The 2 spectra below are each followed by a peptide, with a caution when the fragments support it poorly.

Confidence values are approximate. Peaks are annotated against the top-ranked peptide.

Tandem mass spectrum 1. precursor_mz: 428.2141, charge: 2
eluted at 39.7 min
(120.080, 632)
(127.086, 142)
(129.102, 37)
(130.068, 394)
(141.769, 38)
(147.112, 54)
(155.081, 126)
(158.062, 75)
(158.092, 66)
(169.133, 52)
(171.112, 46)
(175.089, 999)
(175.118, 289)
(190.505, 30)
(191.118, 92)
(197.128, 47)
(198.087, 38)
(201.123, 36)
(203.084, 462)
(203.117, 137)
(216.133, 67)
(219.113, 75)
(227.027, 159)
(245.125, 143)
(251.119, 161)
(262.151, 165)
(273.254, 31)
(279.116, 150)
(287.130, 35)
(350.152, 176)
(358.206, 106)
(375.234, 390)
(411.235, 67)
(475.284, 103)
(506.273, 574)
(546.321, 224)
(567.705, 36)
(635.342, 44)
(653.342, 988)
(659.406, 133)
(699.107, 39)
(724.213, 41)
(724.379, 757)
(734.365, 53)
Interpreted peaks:
y1 +R	175.118
y2 +S	262.151
y3 +I	375.234
y4 +M	506.273
y5 +F	653.342
y6 +A	724.379
b2 +MA	203.084
b3 +F	350.152
y1-NH3	158.092
y2-NH3	245.125
y3-NH3	358.206
a2	175.089
internal-AF-CO	191.118
internal-IS	201.123
internal-AF	219.113
internal-FM-CO	251.119
internal-FM	279.116
Imm-F	120.080
Best hit: MAFMISR (very high)
Modifications: none
Cleavage: one end was not made by the enzyme
Stretches of unproven order: none

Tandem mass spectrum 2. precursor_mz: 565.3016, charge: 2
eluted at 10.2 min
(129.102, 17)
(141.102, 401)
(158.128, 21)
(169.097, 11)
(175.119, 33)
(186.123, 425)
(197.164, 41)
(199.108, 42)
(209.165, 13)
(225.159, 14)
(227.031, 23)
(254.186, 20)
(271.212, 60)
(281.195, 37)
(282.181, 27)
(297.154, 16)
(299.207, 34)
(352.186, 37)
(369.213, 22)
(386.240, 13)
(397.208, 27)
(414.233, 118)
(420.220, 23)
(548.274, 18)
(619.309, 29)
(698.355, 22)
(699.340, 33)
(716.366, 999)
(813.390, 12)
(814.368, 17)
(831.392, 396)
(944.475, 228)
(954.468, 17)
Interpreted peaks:
y1 +R	175.119
y4 +SAS	420.220
y5 +Q	548.274
y6 +A	619.309
y7 +P	716.366
y8 +D	831.392
y9 +L	944.475
b1 +[Carbamidomethyl]-K	186.123
b2 +L	299.207
b3 +D	414.233
y7-H2O	698.355
y7-NH3	699.340
y8-H2O	813.390
y8-NH3	814.368
b2-H2O	281.195
b2-NH3	282.181
b3-NH3	397.208
a1	158.128
a2	271.212
a3	386.240
internal-PA-CO	141.102
internal-PA	169.097
internal-PAQ	297.154
Best hit: [Carbamidomethyl]-KLDPAQSASR (moderate) or K[Carbamidomethyl]LDPAQSASR (very low)

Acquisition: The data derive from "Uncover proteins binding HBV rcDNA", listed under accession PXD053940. The sample analysed here came from Homo sapiens. The sample: strain: HepG2-NTCP-K7; material: cell extract; time: 5 min; extract: streptavidin bead pull-down, urea elution. Enzyme used for proteolysis: trypsin. Instrument: Orbitrap Exploris 480; fragmentation: HCD.